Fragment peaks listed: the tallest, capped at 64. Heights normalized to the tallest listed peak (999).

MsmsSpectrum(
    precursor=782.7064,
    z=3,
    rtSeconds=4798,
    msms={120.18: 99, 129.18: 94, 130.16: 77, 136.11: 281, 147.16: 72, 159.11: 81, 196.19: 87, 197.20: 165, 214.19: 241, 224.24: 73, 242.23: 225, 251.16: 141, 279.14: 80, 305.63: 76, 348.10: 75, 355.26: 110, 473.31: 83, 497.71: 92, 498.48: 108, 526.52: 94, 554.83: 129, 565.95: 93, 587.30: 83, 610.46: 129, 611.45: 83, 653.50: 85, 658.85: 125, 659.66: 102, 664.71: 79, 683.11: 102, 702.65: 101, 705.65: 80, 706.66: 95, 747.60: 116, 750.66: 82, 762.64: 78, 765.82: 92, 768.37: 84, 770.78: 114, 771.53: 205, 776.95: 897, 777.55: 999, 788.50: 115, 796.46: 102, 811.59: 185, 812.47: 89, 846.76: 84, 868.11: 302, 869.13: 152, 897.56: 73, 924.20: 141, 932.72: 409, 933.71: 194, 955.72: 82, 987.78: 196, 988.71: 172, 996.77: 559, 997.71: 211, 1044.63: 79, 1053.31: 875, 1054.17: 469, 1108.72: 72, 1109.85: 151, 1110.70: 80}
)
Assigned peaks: 120.18 is immonium F | 214.19 is a2+ | 224.24 is b2-H2O+ | 242.23 is b2+ | 305.63 is y5++ | 355.26 is b3+ | 473.31 is y4+ | 497.71 is y9++ | 526.52 is y10++ | 554.83 is y11++ | 610.46 is y5+ | 664.71 is y18+++ | 702.65 is y19+++ | 747.60 is y14++ | 776.95 is parent-H2O+++ | 796.46 is y7+ | 811.59 is y15++ | 868.11 is y16++ | 897.56 is y8+ | 932.72 is y17++ | 996.77 is y18++ | 1053.31 is y19++ | 1108.72 is y11+ | 1109.85 is y20++
Match: QLLQELQESFGGPTGEHNSPR plus a sodium ion in place of a proton (+21.982 Da), site not determined, strong, 90%

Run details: The digesting enzyme was trypsin. The peptide ions were fragmented by HCD; the mass spectrometer was Orbitrap Fusion. Expect fragment mass errors of up to 0.5 m/z.